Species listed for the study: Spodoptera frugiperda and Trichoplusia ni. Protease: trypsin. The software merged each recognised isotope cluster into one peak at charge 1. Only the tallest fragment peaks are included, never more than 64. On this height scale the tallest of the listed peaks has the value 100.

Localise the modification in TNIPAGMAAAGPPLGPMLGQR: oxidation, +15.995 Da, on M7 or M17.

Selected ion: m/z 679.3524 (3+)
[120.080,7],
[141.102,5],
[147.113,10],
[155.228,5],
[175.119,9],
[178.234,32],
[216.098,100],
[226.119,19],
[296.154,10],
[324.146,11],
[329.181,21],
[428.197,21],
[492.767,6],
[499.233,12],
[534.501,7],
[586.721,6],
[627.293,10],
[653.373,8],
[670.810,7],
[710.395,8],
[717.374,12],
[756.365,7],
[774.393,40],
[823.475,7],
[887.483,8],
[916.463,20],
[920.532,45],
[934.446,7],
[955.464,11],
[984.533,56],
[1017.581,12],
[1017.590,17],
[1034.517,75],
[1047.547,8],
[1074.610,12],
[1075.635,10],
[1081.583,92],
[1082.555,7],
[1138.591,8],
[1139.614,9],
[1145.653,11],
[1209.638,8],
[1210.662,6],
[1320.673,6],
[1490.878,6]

The ions y7 at 774.393, y9 at 984.533 and y10 at 1081.583 fit M17 and not M7. The site is M17, that is, TNIPAGMAAAGPPLGPM[Oxidation]LGQR.

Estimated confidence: 99%
Explained peaks: y1 at 175.119; y6 at 717.374; y7 at 774.393; y8 at 887.483; y9 at 984.533; y9^2+ at 492.767; y10 at 1081.583; y11 at 1138.591; y12 at 1209.638; b2 at 216.098; b3 at 329.181; b8 at 756.365; b11 at 955.464; y6-CH4SO at 653.373; y7-CH4SO at 710.395; y8-CH4SO at 823.475; y9-CH4SO at 920.532; y10-CH4SO at 1017.581; y11-CH4SO at 1074.610; b12-H2O at 1034.517; internal PAG at 226.119; internal PAGMA at 428.197; internal PAGMAA at 499.233